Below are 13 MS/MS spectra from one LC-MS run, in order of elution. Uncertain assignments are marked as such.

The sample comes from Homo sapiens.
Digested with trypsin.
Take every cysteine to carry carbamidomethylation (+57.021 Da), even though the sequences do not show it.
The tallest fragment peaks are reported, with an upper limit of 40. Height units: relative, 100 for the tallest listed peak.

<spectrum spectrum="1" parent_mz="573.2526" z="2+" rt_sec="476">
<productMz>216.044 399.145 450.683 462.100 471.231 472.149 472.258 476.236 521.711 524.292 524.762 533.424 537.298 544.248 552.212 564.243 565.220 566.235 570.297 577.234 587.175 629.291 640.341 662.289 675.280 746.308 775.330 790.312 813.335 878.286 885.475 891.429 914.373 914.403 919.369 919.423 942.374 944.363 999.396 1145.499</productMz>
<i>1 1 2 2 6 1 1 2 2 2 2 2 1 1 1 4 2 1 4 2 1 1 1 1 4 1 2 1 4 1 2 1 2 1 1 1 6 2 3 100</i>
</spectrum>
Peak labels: 216.044: imm(Y(ph)), 450.683: y7-H2O++, 471.231: b4, 564.243: parent-H2O++, 570.297: b5, 675.280: y5, 790.312: y6, 813.335: b6, 942.374: b7, 999.396: b8, 1145.499: parent
Ranking:
- ARQDVY[Phospho]EGK (99%)
Modifications: phosphorylation on Y6
Matched intensity: 75%
Cleavages seen: 6 of 8
Observed mass: 1144.491 Da

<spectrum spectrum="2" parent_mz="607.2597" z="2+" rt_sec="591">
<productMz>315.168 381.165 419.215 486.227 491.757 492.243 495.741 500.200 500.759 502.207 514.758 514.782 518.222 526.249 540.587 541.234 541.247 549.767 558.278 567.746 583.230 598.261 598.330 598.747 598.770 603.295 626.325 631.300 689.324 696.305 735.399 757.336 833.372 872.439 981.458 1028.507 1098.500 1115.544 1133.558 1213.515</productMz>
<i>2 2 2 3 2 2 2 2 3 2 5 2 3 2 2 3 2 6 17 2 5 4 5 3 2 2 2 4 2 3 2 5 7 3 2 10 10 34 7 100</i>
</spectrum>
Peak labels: 500.200: b4-H2O, 500.759: y9-H3PO4++, 518.222: b4, 541.234: y9-NH3++, 558.278: parent-H3PO4++, 583.230: y5, 598.261: parent-H2O++, 598.330: y6-H3PO4, 598.747: parent-NH3++, 631.300: b5, 696.305: y6, 735.399: y7-H3PO4, 757.336: b7-H3PO4, 833.372: y7, 1098.500: y9, 1213.515: parent
Ranking:
- DQHHLGS[Phospho]PSR (80%)
- DQHHLGSPS[Phospho]R (15%)
The doubt is over which residue is modified.
Observed mass: 1212.505 Da

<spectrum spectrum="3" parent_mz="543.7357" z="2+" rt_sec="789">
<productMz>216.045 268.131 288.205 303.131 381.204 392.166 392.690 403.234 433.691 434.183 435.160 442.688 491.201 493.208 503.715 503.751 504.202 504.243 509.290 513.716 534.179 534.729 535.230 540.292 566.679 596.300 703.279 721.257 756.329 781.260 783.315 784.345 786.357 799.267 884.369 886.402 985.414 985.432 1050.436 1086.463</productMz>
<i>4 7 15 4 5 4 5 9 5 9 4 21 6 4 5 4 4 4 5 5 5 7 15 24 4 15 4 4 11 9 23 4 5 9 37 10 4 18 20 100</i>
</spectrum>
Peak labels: 288.205: y2, 392.166: y5++, 403.234: y3, 442.688: y6++, 493.208: y7++, 534.729: parent-H2O++, 535.230: parent-NH3++, 540.292: y4, 781.260: b6-H2O, 783.315: y5, 799.267: b6, 884.369: y6, 985.414: y7, 1086.463: parent
Ranking:
- TTTY[Phospho]HDLR (99%)
Modifications: phosphorylation on Y4
Matched intensity: 62%
Cleavages seen: 6 of 7
Observed mass: 1085.457 Da

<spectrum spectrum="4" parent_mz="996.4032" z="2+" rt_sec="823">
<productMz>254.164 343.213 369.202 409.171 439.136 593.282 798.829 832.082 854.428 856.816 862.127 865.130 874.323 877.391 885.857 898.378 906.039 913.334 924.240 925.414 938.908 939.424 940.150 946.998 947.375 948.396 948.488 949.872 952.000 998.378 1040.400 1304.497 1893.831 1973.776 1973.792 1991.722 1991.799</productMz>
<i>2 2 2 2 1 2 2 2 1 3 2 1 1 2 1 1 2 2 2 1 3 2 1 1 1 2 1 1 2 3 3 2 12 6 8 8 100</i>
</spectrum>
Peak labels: 254.164: b2, 343.213: y3, 593.282: b5, 854.428: y8, 874.323: b8, 1040.400: b10-H3PO4, 1991.799: parent
Ranking:
- RPDHSGGS[Phospho]PS[Phospho]PPTSEPAR (85%)
- something unlisted (15%)
Modifications: phosphorylation on S8 and phosphorylation on S10
Matched intensity: 59%
Cleavages seen: 5 of 17
Observed mass: 1990.792 Da

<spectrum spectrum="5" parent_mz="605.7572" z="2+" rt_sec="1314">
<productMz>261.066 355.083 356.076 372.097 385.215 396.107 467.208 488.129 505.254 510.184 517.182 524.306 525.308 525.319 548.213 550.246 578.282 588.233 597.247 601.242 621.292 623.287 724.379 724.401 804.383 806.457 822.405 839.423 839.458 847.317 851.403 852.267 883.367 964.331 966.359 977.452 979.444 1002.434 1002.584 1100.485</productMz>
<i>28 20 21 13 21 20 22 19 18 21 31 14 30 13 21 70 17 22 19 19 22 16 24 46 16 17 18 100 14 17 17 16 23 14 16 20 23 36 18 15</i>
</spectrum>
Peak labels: 372.097: b2, 524.306: y4, 597.247: parent-NH3++, 724.379: y6, 839.423: y7
Ranking:
- Y[Phospho]QDAETLYK (90%)
Modifications: phosphorylation on Y1
Matched intensity: 18%
Cleavages seen: 3 of 8
Observed mass: 1209.500 Da

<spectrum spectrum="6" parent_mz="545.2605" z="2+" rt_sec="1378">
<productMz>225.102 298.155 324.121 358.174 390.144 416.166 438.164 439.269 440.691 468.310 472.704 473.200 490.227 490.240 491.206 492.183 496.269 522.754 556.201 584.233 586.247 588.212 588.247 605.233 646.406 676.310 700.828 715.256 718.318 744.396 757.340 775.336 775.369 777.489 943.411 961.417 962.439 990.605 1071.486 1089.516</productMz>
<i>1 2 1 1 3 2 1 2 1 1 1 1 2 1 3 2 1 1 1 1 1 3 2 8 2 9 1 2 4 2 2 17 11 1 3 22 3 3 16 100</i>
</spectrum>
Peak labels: 298.155: b2-NH3, 390.144: y2, 472.704: y7-NH3++, 496.269: parent-H3PO4++, 588.212: y4-NH3, 605.233: y4, 718.318: y5, 757.340: y6-H2O, 775.336: y6, 943.411: b7, 961.417: y7, 1089.516: parent
Ranking:
- KWGINTY[Phospho]K (99%)
Modifications: phosphorylation on Y7
Matched intensity: 68%
Cleavages seen: 6 of 7
Observed mass: 1088.506 Da

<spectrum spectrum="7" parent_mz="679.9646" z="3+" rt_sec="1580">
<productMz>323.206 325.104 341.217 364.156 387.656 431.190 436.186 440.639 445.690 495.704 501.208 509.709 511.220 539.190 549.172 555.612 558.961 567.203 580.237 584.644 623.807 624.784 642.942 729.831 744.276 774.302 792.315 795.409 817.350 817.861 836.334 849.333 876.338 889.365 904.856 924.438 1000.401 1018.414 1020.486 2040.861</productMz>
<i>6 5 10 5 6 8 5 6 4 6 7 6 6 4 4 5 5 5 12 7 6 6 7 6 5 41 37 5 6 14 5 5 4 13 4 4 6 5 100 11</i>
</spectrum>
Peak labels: 323.206: y3-H2O, 341.217: y3, 387.656: b7-H2O++, 436.186: b8-H2O++, 509.709: b9++, 580.237: b5, 729.831: y12++, 744.276: b12++, 774.302: b7-H2O, 792.315: b7, 849.333: b14++, 889.365: b8, 1000.401: b9-H2O, 1018.414: b9, 1020.486: y8
Ranking:
- ESPHEPDPEPY[Phospho]EPIPPK (90%)
Modifications: phosphorylation on Y11
Matched intensity: 64%
Cleavages seen: 6 of 16
Observed mass: 2036.872 Da

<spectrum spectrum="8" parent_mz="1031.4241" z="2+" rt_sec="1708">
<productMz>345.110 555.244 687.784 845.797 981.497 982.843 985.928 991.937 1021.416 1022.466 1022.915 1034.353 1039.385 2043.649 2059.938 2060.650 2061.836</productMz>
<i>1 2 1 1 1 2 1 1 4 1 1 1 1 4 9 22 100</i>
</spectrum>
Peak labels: 1022.466: y8, 1022.915: parent-NH3++, 2061.836: parent
Ranking:
- YTVQDES[Phospho]HSEWVSCVR (35%)
- YT[Phospho]VQDESHSEWVSCVR (10%)
- YTVQDESHS[Phospho]EWVSCVR (5%)
- something unlisted (50%)
The doubt is over which residue is modified.
Observed mass: 2060.834 Da

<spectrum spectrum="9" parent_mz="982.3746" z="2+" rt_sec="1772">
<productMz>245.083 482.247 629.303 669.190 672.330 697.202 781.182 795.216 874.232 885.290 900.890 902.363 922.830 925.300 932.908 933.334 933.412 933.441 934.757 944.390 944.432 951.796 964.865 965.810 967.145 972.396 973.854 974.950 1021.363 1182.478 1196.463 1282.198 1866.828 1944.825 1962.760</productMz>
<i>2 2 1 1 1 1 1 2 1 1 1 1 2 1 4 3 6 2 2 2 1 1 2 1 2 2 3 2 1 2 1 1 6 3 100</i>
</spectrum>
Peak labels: 629.303: y5, 973.854: parent-NH3++
Ranking:
- Y[Phospho]GDFRADDADEFGYSR (30%)
- YGDFRADDADEFGY[Phospho]SR (25%)
- something unlisted (45%)
The doubt is over which residue is modified.
Observed mass: 1962.735 Da

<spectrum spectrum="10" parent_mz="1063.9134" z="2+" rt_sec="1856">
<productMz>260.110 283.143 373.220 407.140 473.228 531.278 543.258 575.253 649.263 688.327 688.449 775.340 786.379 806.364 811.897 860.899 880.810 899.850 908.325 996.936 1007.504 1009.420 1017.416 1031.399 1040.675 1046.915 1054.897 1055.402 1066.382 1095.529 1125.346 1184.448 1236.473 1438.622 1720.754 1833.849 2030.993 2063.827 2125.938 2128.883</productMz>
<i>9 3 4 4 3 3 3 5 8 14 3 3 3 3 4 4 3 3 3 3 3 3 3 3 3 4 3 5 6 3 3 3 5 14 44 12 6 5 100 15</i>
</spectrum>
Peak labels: 260.110: b2, 407.140: b3, 649.263: b5, 1054.897: parent-H2O++, 1055.402: parent-NH3++, 1236.473: b10
Ranking:
- MQM[Oxidation]LEDEDDLAY[Phospho]AETEK (55%)
- MQM[Oxidation]LEDEDDLAYAET[Phospho]EK (30%)
The doubt is over which residue is modified.
Observed mass: 2125.812 Da

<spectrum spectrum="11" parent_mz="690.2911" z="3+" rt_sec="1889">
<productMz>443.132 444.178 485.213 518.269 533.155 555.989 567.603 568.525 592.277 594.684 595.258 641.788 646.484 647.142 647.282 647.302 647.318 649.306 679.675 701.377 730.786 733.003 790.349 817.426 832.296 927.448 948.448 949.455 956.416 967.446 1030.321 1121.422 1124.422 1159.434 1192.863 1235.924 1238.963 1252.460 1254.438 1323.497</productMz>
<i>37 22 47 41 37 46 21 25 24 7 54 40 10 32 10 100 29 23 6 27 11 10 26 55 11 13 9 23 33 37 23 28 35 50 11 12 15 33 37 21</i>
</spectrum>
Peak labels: 518.269: y5, 647.318: y6, 1121.422: b9, 1252.460: b10, 1323.497: b11
Ranking:
- YLDAEQSY[Phospho]AMAVEAGQSR (85%)
- something unlisted (15%)
Modifications: phosphorylation on Y8
Matched intensity: 13%
Cleavages seen: 5 of 17
Observed mass: 2067.851 Da

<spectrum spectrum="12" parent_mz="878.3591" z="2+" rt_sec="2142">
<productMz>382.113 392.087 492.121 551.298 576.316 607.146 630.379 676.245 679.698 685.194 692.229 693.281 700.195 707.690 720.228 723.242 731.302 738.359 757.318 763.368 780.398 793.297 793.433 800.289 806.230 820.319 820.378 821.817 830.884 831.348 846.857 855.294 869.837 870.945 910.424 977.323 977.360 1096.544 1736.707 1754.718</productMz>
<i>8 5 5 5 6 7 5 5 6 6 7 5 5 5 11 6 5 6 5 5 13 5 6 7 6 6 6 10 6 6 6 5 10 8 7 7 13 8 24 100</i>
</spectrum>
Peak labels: 492.121: b3, 551.298: y5, 607.146: b4, 720.228: b5, 869.837: parent-NH3++, 977.323: b7
Ranking:
- M[Oxidation]Y[Phospho]TDIQEPMFSAAR (85%)
- something unlisted (15%)
Modifications: oxidation on M1 and phosphorylation on Y2
Matched intensity: 12%
Cleavages seen: 5 of 13
Observed mass: 1754.704 Da

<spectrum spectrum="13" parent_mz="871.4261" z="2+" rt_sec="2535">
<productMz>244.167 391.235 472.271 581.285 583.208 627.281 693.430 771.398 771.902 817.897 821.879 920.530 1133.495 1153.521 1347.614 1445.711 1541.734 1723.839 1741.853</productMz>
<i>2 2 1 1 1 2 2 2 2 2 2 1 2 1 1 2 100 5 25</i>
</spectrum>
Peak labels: 244.167: y2, 391.235: y3, 581.285: b6, 821.879: y14++, 1133.495: b10-H2O, 1347.614: y11, 1541.734: y13
Ranking:
- VTPPEGY[Phospho]EVVTVFPK (90%)
Modifications: phosphorylation on Y7
Matched intensity: 71%
Cleavages seen: 6 of 14
Observed mass: 1740.838 Da